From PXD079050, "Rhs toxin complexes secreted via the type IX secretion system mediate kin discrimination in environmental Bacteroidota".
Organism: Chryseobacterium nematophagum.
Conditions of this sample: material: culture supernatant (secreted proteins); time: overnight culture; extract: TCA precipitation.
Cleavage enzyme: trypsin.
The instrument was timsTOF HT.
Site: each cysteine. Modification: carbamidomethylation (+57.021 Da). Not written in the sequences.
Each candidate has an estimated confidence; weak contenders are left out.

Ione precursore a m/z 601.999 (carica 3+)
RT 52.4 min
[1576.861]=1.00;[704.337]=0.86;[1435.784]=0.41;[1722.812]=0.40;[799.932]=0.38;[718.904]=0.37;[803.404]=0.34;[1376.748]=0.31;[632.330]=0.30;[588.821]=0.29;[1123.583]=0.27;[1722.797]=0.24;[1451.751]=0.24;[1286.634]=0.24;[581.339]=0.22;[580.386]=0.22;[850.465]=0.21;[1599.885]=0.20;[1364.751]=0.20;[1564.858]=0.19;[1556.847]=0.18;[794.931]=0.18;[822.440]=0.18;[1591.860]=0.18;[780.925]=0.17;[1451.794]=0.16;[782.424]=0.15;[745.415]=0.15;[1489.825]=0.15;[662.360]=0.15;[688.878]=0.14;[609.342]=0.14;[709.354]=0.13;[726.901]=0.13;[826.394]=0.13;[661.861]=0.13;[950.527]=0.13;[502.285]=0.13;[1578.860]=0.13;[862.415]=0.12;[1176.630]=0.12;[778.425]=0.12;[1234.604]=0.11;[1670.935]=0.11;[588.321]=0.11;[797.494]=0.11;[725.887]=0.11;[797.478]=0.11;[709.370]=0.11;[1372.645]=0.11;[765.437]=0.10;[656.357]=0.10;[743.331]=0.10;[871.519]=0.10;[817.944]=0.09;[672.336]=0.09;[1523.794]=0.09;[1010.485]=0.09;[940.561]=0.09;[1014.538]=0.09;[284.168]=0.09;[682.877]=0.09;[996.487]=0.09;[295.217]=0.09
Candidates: {"NISLLSPEKIQ(+0.98)EYIR": "very likely"}
PTMs: deamidation on Q11 | Theoretical neutral mass: 1802.9778 Da | Share of listed intensity explained: 24% | Bonds covered: 8 of 14 | Observed mass: 1802.975 Da
Matched peaks:
- 588.821: y9++
- 632.330: y10++
- 688.878: y11++
- 709.354: y5
- 745.415: y12++
- 822.440: y6
- 950.527: y7
- 1176.630: y9
- 1376.748: y11
- 1489.825: y12
- 1576.861: y13